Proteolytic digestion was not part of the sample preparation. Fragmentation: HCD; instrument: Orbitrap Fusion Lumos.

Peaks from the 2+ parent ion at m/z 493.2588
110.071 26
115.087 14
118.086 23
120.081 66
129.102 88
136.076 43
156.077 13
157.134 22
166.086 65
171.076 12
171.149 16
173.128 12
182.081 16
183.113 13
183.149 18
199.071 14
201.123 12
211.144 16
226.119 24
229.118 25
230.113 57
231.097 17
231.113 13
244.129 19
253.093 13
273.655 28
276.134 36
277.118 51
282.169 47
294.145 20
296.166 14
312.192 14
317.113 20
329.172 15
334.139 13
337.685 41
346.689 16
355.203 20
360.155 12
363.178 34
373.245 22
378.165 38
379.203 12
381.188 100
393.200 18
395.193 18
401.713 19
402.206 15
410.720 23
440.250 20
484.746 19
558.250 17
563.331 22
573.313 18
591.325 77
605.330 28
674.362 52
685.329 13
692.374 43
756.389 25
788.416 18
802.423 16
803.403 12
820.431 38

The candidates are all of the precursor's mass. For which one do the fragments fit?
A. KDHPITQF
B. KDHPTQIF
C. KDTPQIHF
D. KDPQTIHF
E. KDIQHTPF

Answer: A

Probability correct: 99%
Peak assignments: 110.071 -> immonium H | 120.081 -> immonium F | 166.086 -> y1 | 183.149 -> int. PI-CO | 211.144 -> int. PI | 226.119 -> b2-H2O | 230.113 -> int. TQ | 231.113 -> b4-NH3++ | 244.129 -> b2 | 253.093 -> int. DH | 276.134 -> y2-H2O | 277.118 -> y2-NH3 | 294.145 -> y2 | 296.166 -> b5++ | 312.192 -> int. PIT | 337.685 -> b6-H2O++ | 346.689 -> b6++ | 363.178 -> b3-H2O | 378.165 -> y3-NH3 | 381.188 -> b3 | 395.193 -> y3 | 401.713 -> b7-H2O++ | 402.206 -> b7-NH3++ | 410.720 -> b7++ | 440.250 -> int. PITQ | 484.746 -> parent-NH3++ | 563.331 -> a5 | 573.313 -> b5-H2O | 591.325 -> b5 | 605.330 -> y5 | 674.362 -> b6-H2O | 692.374 -> b6 | 802.423 -> b7-H2O | 803.403 -> b7-NH3 | 820.431 -> b7